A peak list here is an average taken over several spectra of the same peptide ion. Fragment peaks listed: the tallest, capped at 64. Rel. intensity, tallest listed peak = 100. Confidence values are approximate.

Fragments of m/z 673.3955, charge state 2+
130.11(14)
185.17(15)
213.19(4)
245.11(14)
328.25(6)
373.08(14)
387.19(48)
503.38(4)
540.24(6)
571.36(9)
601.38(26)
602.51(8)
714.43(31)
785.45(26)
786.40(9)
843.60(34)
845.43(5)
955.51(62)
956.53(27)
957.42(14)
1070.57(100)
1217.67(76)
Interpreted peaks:
  1070.57 y10
  1217.67 y11
  955.51 y9
  387.19 y3
  714.43 y6
  956.53 y9 13C
  785.45 y7
  601.38 y5
  373.08 b3-H2O
  786.40 y7 13C
  602.51 y5 13C
Ranking:
1. KFDLGALVDLVR 99%
Modified residues: none | Monoisotopic mass: 1344.7765 Da | Explained intensity: 77% | Bond coverage: 7 of 11 | Order not fixed by the main ion series: L4-G5, V8-D9, L10-R12

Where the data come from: The material is from Zea mays. MS2 fragmentation method: HCD. Fragments were measured at unit resolution, so match them within 0.5 m/z.